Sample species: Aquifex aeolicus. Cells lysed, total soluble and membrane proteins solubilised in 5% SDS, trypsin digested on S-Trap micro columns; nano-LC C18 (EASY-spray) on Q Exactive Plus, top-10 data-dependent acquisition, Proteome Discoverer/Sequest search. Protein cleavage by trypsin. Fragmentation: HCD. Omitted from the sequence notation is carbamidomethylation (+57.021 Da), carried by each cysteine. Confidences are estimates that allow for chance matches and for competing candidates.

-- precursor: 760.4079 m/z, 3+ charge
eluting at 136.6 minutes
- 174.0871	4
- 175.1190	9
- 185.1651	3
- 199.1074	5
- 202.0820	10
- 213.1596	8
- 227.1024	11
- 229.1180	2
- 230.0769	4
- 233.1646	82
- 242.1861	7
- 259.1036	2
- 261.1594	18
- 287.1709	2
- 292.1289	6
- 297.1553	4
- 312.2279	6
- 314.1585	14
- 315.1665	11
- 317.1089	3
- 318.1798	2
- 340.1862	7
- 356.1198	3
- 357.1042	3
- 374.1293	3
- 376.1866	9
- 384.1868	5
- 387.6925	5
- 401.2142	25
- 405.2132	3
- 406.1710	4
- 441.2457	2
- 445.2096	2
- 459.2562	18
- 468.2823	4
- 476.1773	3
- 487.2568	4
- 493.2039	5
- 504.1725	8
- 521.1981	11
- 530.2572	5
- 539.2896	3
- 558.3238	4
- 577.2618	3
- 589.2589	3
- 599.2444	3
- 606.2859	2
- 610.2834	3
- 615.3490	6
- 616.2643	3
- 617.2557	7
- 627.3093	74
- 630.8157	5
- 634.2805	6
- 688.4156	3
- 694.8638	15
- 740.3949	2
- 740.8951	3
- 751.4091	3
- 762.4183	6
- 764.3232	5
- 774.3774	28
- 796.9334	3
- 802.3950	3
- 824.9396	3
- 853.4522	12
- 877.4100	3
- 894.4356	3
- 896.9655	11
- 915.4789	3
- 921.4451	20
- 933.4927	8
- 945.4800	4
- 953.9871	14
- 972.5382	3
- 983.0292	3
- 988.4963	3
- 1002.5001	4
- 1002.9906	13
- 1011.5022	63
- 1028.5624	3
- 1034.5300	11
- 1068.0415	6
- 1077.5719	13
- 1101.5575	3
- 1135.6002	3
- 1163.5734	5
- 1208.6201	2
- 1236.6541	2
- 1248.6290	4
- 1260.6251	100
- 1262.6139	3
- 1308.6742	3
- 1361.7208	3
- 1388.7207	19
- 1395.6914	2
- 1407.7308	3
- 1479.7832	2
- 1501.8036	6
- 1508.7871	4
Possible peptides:
* NSLVCLLSGGHLLIEDVPGTGK	0.90
Error: +1.2 ppm
Source protein: AAA+ ATPase domain-containing protein (aq_240, O66604)
Location: 23-44
Taxon: Aquifex aeolicus
Neutral mass: 2278.202 Da
Assigned peaks:
174.0871	a2
202.0820	b2
287.1709	a3
297.1553	b3-H2O
315.1665	b3
441.2457	y5-H2O
459.2562	y5
558.3238	y6
740.3949	y15^2
740.8951	y15^2 iso1
796.9334	y16^2
802.3950	y8
915.4789	y9
933.4927	y18^2
983.0292	y19^2
1028.5624	y10
1479.7832	y15
Probable second peptide in the scan: FIDNSGFIKPELFFPEPER [z=3] - y1 175.1190, b2 261.1594, b3 376.1866, y3 401.2142, y4 530.2572, b5 577.2618, y5 627.3093, b6 634.2805, y6 774.3774, b8 894.4356, y7 921.4451, y8 1034.5300, y9 1163.5734, b11 1248.6290, y10 1260.6251, y11 1388.7207, y12 1501.8036, b13 1508.7871